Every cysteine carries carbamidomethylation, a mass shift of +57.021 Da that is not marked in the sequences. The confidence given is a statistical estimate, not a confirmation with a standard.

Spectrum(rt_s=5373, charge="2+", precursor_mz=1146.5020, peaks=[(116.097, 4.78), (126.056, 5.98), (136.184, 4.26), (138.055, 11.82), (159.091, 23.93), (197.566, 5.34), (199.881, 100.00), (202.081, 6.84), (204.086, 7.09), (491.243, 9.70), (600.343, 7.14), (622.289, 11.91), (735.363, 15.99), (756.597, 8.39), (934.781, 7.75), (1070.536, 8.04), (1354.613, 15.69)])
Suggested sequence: NSWSNYWGNDGYILMSQEK
Confidence: 0.90
Modifications: none
Error: -2.6 ppm
Explained intensity: 33%
Cleavages seen: 5 of 18
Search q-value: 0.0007
Species: Apis mellifera
Observed mass: 2290.989 Da
Fragment matches: 159.091 is immonium W; 202.081 is b2; 491.243 is y4; 622.289 is y5; 735.363 is y6; 1354.613 is y12

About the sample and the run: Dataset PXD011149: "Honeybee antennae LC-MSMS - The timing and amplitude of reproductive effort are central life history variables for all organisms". Organism: Apis mellifera. The peptides come from proteins digested with trypsin. The mass spectrometer used for acquisition was Q Exactive.